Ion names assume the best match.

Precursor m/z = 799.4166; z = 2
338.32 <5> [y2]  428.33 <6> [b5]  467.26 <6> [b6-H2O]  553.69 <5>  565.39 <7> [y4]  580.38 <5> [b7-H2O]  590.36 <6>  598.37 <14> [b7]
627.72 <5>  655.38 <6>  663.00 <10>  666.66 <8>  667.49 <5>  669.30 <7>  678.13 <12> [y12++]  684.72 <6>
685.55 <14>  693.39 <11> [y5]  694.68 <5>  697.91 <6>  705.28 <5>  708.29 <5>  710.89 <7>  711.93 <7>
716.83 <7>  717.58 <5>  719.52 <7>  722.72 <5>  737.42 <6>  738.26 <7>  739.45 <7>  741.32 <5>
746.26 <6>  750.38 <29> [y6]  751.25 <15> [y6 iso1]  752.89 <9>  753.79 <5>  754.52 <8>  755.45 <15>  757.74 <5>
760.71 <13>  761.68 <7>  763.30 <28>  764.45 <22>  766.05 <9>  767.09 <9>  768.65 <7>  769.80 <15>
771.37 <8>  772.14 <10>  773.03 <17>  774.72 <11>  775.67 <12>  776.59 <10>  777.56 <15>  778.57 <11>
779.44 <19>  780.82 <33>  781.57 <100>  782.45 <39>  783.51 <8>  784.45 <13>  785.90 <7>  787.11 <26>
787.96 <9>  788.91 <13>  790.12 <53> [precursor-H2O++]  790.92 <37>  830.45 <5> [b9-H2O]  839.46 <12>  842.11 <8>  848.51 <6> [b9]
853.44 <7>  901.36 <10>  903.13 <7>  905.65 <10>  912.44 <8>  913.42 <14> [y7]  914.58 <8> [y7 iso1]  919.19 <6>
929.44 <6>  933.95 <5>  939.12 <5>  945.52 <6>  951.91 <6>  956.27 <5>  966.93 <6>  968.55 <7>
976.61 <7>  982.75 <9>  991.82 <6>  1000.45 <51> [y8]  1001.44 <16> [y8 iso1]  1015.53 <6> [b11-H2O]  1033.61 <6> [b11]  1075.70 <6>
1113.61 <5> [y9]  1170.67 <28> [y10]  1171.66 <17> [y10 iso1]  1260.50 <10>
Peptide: SGVALGISYGQNLYR [99%]
Modifications: none
Precursor error: -4.6 ppm
Backbone bonds with an ion: 9 of 14
Precursor neutral mass: 1596.819 Da

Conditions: This one is from Borreliella burgdorferi. The sample: run type: fraction series; strain: B31-5A4; material: cell lysate; medium: BSK-II medium; extract: glycerol gradient 10-40% fraction; fraction: fraction 2. Peptides were produced with trypsin as the protease. Recorded with CID fragmentation (instrument: LTQ Orbitrap Velos). Fragment masses are of low resolution, good to about 0.5 m/z.